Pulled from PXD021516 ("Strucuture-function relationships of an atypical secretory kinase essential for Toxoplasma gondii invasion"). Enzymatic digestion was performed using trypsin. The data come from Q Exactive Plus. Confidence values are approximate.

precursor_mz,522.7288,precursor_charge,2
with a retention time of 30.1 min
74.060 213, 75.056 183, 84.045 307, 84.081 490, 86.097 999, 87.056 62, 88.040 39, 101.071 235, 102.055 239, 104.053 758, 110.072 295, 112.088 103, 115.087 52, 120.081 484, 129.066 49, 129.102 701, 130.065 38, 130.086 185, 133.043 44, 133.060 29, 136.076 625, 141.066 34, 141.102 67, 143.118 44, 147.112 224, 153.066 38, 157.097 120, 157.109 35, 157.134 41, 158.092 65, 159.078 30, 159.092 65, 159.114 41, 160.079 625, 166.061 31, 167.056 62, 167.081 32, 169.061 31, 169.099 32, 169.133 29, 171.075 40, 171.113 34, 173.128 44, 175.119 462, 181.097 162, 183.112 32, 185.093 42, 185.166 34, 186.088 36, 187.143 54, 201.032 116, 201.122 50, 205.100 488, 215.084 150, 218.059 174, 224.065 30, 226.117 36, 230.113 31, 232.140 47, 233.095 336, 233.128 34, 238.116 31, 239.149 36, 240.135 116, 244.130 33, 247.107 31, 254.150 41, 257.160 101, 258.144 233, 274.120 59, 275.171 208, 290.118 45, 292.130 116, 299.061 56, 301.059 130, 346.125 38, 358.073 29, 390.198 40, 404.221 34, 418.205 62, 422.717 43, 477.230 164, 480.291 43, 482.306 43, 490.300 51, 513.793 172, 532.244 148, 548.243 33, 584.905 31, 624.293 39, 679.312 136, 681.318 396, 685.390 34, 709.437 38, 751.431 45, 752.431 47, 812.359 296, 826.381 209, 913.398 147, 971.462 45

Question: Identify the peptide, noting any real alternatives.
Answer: MTMGFSDQK (0.99)

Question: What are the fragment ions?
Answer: 74.06: imm T; 84.05: imm Q-17; 84.08: imm K-17; 88.04: imm D; 101.07: imm Q; 104.05: imm M; 120.08: imm F; 129.10: y1-18; 130.09: y1-17; 147.11: y1; 205.10: a2; 215.08: b2-18; 230.11: y4-18^2; 233.10: b2; 257.16: y2-18; 258.14: y2-17; 274.12: GFS-18 internal; 275.17: y2; 290.12: TMG internal; 292.13: GFS internal; 346.13: b3-18; 390.20: y3; 477.23: y4; 624.29: y5; 681.32: y6; 812.36: y7; 913.40: y8

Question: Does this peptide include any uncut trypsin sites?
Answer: Count: 0.

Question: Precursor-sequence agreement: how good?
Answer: The mass error is +1.4 ppm, as the calculated m/z is 522.7281.